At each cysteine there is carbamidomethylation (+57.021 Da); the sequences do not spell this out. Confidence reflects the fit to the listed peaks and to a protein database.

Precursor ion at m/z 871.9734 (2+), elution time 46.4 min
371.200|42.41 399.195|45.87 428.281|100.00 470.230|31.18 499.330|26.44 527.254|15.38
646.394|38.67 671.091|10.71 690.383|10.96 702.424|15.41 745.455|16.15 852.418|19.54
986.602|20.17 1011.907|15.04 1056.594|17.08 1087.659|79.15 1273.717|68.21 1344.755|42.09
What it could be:
* [Gln->pyro-Glu]-QSSIAGETLQVFAPLAK (99%)
Chemical formula: C79H127N19O25; Precursor mass error: +4.1 ppm; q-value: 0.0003; Order taken from the database: Q1-I4, L9-Q10, P14-K17
Fragment ions:
m/z 428.281: y4
m/z 1087.659: y10
m/z 1273.717: y12
m/z 399.195: b4
m/z 1344.755: y13
m/z 646.394: y6
m/z 470.230: b5
m/z 499.330: y5
m/z 986.602: y9
m/z 852.418: b9-H2O
m/z 745.455: y7
m/z 527.254: b6

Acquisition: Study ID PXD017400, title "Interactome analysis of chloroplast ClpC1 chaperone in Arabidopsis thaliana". organism=Arabidopsis thaliana. enzyme=trypsin. Acquired on Q Exactive.